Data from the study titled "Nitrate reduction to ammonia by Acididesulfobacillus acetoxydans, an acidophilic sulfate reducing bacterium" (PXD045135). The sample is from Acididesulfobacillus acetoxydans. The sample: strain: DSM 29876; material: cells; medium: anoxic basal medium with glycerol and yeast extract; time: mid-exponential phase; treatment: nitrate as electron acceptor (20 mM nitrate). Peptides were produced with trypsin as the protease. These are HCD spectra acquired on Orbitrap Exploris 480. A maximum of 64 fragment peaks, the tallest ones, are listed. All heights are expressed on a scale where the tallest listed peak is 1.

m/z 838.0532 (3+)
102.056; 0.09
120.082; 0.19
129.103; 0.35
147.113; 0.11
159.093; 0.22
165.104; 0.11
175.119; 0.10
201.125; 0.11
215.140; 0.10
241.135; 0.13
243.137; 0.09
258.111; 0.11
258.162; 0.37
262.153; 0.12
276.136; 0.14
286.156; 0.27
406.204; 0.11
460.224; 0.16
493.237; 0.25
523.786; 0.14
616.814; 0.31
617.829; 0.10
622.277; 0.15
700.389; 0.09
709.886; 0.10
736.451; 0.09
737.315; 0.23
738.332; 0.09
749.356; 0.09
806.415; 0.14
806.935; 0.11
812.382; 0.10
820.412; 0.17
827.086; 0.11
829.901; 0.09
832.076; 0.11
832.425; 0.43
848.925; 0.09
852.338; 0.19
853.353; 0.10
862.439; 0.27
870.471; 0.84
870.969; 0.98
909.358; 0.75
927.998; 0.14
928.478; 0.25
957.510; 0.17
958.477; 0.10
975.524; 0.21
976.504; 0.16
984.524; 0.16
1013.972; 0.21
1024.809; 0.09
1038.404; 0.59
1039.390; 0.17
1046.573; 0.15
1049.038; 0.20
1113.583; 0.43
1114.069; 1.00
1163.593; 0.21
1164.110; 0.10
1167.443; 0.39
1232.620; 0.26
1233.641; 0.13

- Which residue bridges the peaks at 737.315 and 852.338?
  A difference of 115.023 is observed; it matches aspartate (D), residue mass 115.027.

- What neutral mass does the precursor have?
  2511.138 Da, the result of (m/z minus 1.00728) times 3.

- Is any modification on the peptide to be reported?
  Nope.

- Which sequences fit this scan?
  FQSKEELLAADLEEGDDESGSSR
Reliability: 99%
Next best: none found

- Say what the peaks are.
  175.119 y1 | 262.153 y2 | 406.204 y4 | 493.237 y5 | 622.277 y6 | 737.315 y7 | 852.338 y8 | 909.358 y9 | 1038.404 y10 | 1167.443 y11 | 276.136 b2 | 749.356 b6 | 862.439 b7 | 975.524 b8 | 1046.573 b9 | 523.786 b9++ | 1232.620 b11 | 616.814 b11++ | 957.510 b8-H2O | 958.477 b8-NH3 | 258.111 internal-AAD | 102.056 imm. E | 120.082 imm. F

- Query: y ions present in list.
  y1, y2, y4, y5, y6, y7, y8, y9, y10 and y11.

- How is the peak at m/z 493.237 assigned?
  m/z 493.237 represents y5, namely the last 5 residues (SGSSR), charge 1+.

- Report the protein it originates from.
  TIGR02678 family protein (DEACI_0470, A0A8S0W809), residues 190 to 212.